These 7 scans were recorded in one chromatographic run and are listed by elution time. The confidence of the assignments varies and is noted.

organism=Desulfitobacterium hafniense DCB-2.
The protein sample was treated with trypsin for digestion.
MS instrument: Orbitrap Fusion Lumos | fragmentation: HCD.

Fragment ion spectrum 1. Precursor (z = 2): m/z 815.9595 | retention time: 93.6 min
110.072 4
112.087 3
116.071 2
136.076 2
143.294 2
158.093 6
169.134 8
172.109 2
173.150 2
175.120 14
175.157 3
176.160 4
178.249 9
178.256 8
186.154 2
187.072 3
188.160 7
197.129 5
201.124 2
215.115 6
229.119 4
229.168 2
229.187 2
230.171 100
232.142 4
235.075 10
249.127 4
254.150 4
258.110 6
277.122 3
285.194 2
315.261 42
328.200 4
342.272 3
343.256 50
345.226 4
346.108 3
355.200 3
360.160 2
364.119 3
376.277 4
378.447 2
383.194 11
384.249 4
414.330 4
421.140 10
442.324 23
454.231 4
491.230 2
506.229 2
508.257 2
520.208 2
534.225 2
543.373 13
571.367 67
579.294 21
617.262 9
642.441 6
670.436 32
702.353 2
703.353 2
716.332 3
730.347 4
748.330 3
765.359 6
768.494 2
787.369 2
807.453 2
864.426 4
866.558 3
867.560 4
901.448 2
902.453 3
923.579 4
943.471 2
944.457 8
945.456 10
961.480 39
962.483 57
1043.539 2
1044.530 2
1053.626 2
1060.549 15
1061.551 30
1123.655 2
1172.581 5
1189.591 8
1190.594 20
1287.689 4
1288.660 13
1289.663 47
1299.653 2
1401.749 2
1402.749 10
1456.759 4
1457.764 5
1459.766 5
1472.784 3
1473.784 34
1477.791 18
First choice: (tmt)-IVEVPVGEAM(diox)IGR
Confidence: strong
Next best: none
Annotated peaks:
m/z 175.120: y1
m/z 232.142: y2
m/z 345.226: y3
m/z 508.257: y4
m/z 579.294: y5
m/z 765.359: y7
m/z 864.426: y8
m/z 961.480: y9
m/z 1060.549: y10
m/z 1189.591: y11
m/z 1288.660: y12
m/z 343.256: b1
m/z 442.324: b2
m/z 571.367: b3
m/z 670.436: b4
m/z 866.558: b6
m/z 923.579: b7
m/z 1123.655: b9
m/z 158.093: y1-NH3
m/z 215.115: y2-NH3
m/z 328.200: y3-NH3
m/z 491.230: y4-NH3
m/z 748.330: y7-NH3
m/z 943.471: y9-H2O
m/z 944.457: y9-NH3
m/z 315.261: a1
m/z 414.330: a2
m/z 543.373: a3
m/z 642.441: a4
m/z 807.453: p-NH3^2
m/z 169.134: int. VP-CO
m/z 187.072: int. GE
m/z 197.129: int. VP
m/z 201.124: int. VE-CO
m/z 229.119: int. VE
m/z 235.075: int. AM(diox)
m/z 249.127: int. M(diox)I-CO
m/z 254.150: int. PVG
m/z 258.110: int. GEA
m/z 277.122: int. M(diox)I
m/z 346.108: int. EAM(diox)-H2O
m/z 364.119: int. EAM(diox)
m/z 383.194: int. PVGE
m/z 421.140: int. GEAM(diox)
m/z 454.231: int. PVGEA
m/z 617.262: int. PVGEAM(diox)
m/z 112.087: imm. R-NH3
m/z 230.171: whole tag
m/z 945.456: y9-NH3+i

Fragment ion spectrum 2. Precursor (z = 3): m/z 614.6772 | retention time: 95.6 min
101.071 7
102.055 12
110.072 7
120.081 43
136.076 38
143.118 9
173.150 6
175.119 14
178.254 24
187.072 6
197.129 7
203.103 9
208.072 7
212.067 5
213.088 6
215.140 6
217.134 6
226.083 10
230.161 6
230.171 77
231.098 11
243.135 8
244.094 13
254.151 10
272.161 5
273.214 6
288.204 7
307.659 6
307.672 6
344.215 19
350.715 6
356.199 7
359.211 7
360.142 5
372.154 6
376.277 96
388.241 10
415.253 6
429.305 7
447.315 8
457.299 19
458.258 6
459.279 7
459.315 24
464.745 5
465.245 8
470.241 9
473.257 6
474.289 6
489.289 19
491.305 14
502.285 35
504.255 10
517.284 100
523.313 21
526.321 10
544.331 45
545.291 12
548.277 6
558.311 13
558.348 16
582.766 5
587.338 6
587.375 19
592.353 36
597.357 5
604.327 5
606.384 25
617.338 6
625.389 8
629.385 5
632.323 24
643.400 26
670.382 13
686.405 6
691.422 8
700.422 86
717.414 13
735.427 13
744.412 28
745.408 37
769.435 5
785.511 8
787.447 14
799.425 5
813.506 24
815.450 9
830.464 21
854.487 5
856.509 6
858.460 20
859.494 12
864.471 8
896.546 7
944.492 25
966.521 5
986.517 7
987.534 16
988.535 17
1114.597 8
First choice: (tmt)-NISVGITEEFM(ox)K(tmt)
Confidence: very strong
Next best: none
Annotated peaks:
m/z 376.277: y1
m/z 523.313: y2
m/z 670.382: y3
m/z 799.425: y4
m/z 344.215: b1
m/z 457.299: b2
m/z 544.331: b3
m/z 643.400: b4
m/z 700.422: b5
m/z 813.506: b6
m/z 459.315: y2-CH4SO
m/z 606.384: y3-CH4SO
m/z 735.427: y4-CH4SO
m/z 864.471: y5-CH4SO
m/z 526.321: b3-H2O
m/z 625.389: b4-H2O
m/z 896.546: b7-H2O
m/z 429.305: a2
m/z 785.511: a6
m/z 254.151: int. GIT-H2O
m/z 272.161: int. GIT
m/z 360.142: int. TEE
m/z 102.055: imm. E
m/z 120.081: imm. F
m/z 230.171: whole tag

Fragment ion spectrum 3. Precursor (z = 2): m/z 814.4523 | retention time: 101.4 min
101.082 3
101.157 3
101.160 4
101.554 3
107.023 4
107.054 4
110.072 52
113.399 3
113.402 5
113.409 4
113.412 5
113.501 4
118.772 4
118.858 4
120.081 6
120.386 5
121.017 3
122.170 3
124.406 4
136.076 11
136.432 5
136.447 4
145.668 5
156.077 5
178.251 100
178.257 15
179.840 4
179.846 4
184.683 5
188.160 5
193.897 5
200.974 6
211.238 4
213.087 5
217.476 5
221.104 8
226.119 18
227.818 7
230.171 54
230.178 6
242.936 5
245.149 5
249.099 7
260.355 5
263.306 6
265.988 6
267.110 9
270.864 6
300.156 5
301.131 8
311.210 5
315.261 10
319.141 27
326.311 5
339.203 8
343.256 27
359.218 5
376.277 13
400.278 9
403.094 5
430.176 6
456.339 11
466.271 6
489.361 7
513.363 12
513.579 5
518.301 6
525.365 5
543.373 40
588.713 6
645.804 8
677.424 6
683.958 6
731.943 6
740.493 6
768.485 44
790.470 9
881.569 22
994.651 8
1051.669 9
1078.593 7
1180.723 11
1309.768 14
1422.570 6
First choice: (tmt)-ILSPQILGEEHY
Confidence: weak
Next best: (tmt)-ILSPQIIGEEHY (weak)
Annotated peaks for the first candidate:
m/z 319.141: y2
m/z 343.256: b1
m/z 456.339: b2
m/z 543.373: b3
m/z 768.485: b5
m/z 881.569: b6
m/z 994.651: b7
m/z 1051.669: b8
m/z 1180.723: b9
m/z 1309.768: b10
m/z 301.131: y2-H2O
m/z 430.176: y3-H2O
m/z 525.365: b3-H2O
m/z 315.261: a1
m/z 740.493: a5
m/z 300.156: int. LGE
m/z 339.203: int. PQI
m/z 110.072: imm. H
m/z 136.076: imm. Y
m/z 230.171: whole tag

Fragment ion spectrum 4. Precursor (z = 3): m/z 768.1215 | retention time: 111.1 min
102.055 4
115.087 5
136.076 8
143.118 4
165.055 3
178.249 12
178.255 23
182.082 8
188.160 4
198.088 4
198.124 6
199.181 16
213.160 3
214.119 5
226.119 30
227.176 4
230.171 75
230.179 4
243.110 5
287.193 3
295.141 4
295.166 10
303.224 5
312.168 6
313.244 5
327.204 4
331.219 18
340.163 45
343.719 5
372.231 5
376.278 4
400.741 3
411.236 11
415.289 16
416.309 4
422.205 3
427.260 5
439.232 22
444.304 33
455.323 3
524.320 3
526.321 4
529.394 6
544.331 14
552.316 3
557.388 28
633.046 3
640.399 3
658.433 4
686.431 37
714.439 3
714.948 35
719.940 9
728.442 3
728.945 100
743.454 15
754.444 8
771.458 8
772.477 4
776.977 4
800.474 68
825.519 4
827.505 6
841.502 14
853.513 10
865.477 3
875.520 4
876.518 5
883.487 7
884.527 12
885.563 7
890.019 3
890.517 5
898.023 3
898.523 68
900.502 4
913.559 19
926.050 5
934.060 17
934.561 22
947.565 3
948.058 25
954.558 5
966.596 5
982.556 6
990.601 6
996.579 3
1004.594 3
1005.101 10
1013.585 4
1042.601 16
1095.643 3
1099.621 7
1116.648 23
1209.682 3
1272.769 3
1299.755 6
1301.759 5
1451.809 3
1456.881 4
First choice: (tmt)-TLLEGGLEGK(tmt)PQNVLIY
Confidence: very strong
Next best: none
Annotated peaks:
m/z 182.082: y1
m/z 295.166: y2
m/z 331.219: b1
m/z 444.304: b2
m/z 557.388: b3
m/z 686.431: b4
m/z 743.454: b5
m/z 800.474: b6
m/z 913.559: b7
m/z 1042.601: b8
m/z 1099.621: b9
m/z 1456.881: b10
m/z 728.945: b10^2
m/z 841.502: b12^2
m/z 898.523: b13^2
m/z 948.058: b14^2
m/z 1004.594: b15^2
m/z 771.458: y12-H2O^2
m/z 719.940: b10-H2O^2
m/z 303.224: a1
m/z 416.309: a2
m/z 529.394: a3
m/z 658.433: a4
m/z 772.477: a6
m/z 885.563: a7
m/z 198.124: int. PQ-CO
m/z 199.181: int. LL-CO
m/z 213.160: int. VL
m/z 214.119: int. NV
m/z 226.119: int. PQ
m/z 227.176: int. LL
m/z 243.110: int. QN
m/z 327.204: int. NVL
m/z 340.163: int. PQN
m/z 415.289: int. GK(tmt)
m/z 439.232: int. PQNV
m/z 526.321: int. EGK(tmt)-H2O
m/z 544.331: int. EGK(tmt)
m/z 552.316: int. PQNVL
m/z 640.399: int. GK(tmt)PQ
m/z 102.055: imm. E
m/z 136.076: imm. Y
m/z 230.171: whole tag

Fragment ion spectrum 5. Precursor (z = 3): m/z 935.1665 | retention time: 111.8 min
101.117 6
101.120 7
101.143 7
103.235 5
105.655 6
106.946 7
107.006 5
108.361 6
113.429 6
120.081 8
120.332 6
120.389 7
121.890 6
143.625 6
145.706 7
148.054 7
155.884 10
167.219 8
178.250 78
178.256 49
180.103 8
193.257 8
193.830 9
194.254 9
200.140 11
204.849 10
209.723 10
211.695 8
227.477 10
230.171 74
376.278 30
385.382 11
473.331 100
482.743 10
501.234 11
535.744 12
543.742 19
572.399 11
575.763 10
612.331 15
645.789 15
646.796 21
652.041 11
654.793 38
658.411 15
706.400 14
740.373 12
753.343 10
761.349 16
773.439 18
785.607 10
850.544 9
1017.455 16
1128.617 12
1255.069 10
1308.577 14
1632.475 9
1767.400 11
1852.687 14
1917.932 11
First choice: (tmt)-H(ox)TQM(ox)EESFGVNILALVDGQPK(tmt)
Confidence: weak
Next best: none
Annotated peaks:
m/z 376.278: y1
m/z 473.331: y2
m/z 658.411: y4
m/z 773.439: y5
m/z 612.331: b3
m/z 1017.455: b6
m/z 1308.577: b9
m/z 654.793: b9^2
m/z 761.349: b11^2
m/z 543.742: b7-H2O^2
m/z 645.789: b9-H2O^2
m/z 120.081: imm. F
m/z 230.171: whole tag

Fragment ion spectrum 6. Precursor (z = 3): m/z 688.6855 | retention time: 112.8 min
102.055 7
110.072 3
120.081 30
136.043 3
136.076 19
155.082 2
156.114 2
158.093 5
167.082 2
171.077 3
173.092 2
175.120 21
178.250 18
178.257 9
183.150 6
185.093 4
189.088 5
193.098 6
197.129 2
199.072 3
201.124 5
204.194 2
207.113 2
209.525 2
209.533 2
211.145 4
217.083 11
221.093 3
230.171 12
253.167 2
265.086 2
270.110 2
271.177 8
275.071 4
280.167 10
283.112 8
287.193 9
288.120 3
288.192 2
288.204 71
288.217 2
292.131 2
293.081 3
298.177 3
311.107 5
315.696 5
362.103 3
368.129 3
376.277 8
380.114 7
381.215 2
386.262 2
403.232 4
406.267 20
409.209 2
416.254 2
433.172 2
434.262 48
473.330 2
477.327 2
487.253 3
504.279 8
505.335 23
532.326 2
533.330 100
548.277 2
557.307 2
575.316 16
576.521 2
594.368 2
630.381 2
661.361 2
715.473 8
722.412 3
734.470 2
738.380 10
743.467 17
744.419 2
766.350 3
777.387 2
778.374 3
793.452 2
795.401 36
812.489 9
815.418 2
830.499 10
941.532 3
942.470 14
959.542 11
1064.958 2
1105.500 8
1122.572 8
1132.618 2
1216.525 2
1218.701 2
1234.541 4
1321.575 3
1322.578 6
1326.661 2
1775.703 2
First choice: (tmt)-GFVPLSEM(diox)FGYATDLR
Confidence: strong
Next best: none
Annotated peaks:
m/z 175.120: y1
m/z 288.204: y2
m/z 403.232: y3
m/z 504.279: y4
m/z 575.316: y5
m/z 738.380: y6
m/z 795.401: y7
m/z 942.470: y8
m/z 1105.500: y9
m/z 1234.541: y10
m/z 1321.575: y11
m/z 287.193: b1
m/z 434.262: b2
m/z 533.330: b3
m/z 630.381: b4
m/z 743.467: b5
m/z 830.499: b6
m/z 959.542: b7
m/z 1122.572: b8
m/z 1326.661: b10
m/z 158.093: y1-NH3
m/z 271.177: y2-NH3
m/z 487.253: y4-NH3
m/z 557.307: y5-H2O
m/z 777.387: y7-H2O
m/z 778.374: y7-NH3
m/z 1216.525: y10-H2O
m/z 416.254: b2-H2O
m/z 812.489: b6-H2O
m/z 941.532: b7-H2O
m/z 406.267: a2
m/z 505.335: a3
m/z 715.473: a5
m/z 155.082: int. AT-H2O
m/z 173.092: int. AT
m/z 183.150: int. PL-CO
m/z 189.088: int. SE-CO
m/z 193.098: int. GY-CO
m/z 197.129: int. VP
m/z 199.072: int. SE-H2O
m/z 201.124: int. LS
m/z 211.145: int. PL
m/z 217.083: int. SE
m/z 221.093: int. GY
m/z 265.086: int. EM(diox)-CO
m/z 270.110: int. ATD-H2O
m/z 275.071: int. EM(diox)-H2O
m/z 280.167: int. PLS-H2O
m/z 283.112: int. M(diox)F-CO
m/z 288.120: int. ATD
m/z 292.131: int. GYA
m/z 293.081: int. EM(diox)
m/z 298.177: int. PLS
m/z 311.107: int. M(diox)F
m/z 362.103: int. SEM(diox)-H2O
m/z 368.129: int. M(diox)FG
m/z 380.114: int. SEM(diox)
m/z 102.055: imm. E
m/z 120.081: imm. F
m/z 136.076: imm. Y
m/z 230.171: whole tag

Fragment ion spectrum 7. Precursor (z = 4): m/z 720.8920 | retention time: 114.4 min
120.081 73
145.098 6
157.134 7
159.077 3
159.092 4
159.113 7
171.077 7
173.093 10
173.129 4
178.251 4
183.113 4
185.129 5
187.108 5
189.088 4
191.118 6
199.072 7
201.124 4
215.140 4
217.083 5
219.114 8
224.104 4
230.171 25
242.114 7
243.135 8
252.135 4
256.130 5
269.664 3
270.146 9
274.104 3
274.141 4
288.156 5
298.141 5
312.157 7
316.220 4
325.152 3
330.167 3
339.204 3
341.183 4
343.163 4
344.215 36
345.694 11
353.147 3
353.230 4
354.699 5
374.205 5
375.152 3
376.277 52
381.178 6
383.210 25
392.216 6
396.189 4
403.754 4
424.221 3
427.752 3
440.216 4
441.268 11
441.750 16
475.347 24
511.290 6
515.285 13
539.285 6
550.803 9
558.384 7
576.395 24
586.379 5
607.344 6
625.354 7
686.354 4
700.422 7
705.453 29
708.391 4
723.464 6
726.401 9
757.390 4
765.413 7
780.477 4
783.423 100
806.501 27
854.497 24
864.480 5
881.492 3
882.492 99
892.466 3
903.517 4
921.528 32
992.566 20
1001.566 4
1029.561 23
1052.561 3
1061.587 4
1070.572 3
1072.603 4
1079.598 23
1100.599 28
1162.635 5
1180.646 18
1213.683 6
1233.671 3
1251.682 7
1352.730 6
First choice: unknown